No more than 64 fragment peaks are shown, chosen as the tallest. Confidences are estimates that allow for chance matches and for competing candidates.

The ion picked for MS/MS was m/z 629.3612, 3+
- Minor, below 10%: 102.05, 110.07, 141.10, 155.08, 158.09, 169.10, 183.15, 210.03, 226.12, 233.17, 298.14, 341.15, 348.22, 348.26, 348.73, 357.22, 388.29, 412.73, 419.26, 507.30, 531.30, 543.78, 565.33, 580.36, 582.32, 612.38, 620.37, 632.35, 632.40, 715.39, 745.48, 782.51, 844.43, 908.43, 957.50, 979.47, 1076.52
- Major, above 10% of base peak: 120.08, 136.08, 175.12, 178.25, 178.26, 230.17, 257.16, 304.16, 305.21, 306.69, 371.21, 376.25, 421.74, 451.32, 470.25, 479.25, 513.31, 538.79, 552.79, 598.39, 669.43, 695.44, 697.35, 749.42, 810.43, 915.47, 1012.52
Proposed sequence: (tmtpro)-AHVETDFIAFK(tmtpro) (99%)
Theoretical neutral mass: 1885.0595 Da
Precursor error: +1.2 ppm
Explained intensity: 50%
Bonds covered: 10 of 10
Source protein: Caspase-12 (Casp12, O08736)
Residues whose order the peaks leave open: none
Marked peaks: 451.32 (y1+); 598.39 (y2+); 669.43 (y3+); 782.51 (y4+); 376.25 (b1+); 513.31 (b2+); 257.16 (b2++); 612.38 (b3+); 306.69 (b3++); 371.21 (b4++); 421.74 (b5++); 957.50 (b6+); 479.25 (b6++); 552.79 (b7++); 412.73 (b5-H2O++); 470.25 (b6-H2O++); 543.78 (b7-H2O++); 348.26 (a1+); 102.05 (E immonium); 110.07 (H immonium); 120.08 (F immonium); 305.21 (whole tag)

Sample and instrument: The sample derives from Mus musculus. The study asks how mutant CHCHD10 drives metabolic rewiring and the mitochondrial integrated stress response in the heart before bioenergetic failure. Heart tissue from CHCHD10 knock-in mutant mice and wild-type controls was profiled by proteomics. Digestion was done with trypsin. The instrument was Orbitrap Fusion Lumos, and the fragmentation method was HCD.